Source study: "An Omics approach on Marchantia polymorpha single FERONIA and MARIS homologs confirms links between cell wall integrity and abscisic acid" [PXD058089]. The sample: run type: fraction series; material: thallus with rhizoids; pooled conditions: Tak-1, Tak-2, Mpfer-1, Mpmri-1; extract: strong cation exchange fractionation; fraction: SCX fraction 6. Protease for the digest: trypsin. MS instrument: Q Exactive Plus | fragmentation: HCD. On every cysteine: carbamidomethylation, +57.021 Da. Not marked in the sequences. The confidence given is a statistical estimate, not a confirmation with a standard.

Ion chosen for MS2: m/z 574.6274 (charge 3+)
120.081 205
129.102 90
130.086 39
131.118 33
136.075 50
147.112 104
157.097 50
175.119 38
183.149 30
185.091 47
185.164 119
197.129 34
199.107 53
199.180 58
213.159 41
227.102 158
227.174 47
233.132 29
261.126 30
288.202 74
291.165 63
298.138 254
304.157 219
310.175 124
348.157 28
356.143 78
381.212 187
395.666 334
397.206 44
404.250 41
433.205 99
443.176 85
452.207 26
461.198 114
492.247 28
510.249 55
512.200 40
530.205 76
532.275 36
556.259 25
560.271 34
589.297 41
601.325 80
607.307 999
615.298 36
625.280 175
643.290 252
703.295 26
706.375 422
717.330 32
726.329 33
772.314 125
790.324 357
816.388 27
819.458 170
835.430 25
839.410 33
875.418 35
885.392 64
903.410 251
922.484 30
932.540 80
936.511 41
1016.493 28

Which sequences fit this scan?
1. SPEESLM(ox)ILVPEAYK (firm, 99%)

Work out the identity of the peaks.
y5 = 607.31 | y6 = 706.38 | b7 = 790.32 | PEA internal = 298.14 | b6 = 643.29 | b8 = 903.41 | y5^2 = 304.16 | y3 = 381.21 | b6-H2O = 625.28 | y7 = 819.46 | PE internal = 227.10 | b7-H2O = 772.31 | y2 = 310.18 | LV-CO internal = 185.16 | PEAY internal = 461.20 | y1 = 147.11 | y1-H2O = 129.10 | b4 = 443.18 | y8 = 932.54 | PEE internal = 356.14 | b5 = 530.21 | b8-H2O = 885.39 | IL-CO internal = 199.18 | y4 = 510.25 | PE-CO internal = 199.11 | immonium Y = 136.08 | a2 = 157.10 | b2 = 185.09 | IL internal = 227.17 | VPEA internal = 397.21 | LV internal = 213.16 | y5-H2O = 589.30 | b5-H2O = 512.20 | y1-NH3 = 130.09 | a6 = 615.30 | a8 = 875.42 | VP internal = 197.13 | b8-CH4SO = 839.41 | b7-CH4SO = 726.33 | LM(ox) internal = 261.13 | LM(ox)-CO internal = 233.13 | SLM(ox) internal = 348.16 | b9 = 1016.49 | y4-H2O = 492.25 | PEESLM(ox) internal = 703.30 | PEESL internal = 556.26

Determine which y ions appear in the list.
y1, y2, y3, y4, y5, y6, y7 and y8.

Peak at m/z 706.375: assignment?
The signal at m/z 706.375 is annotated y6: the last 6 residues (VPEAYK), charge 1+.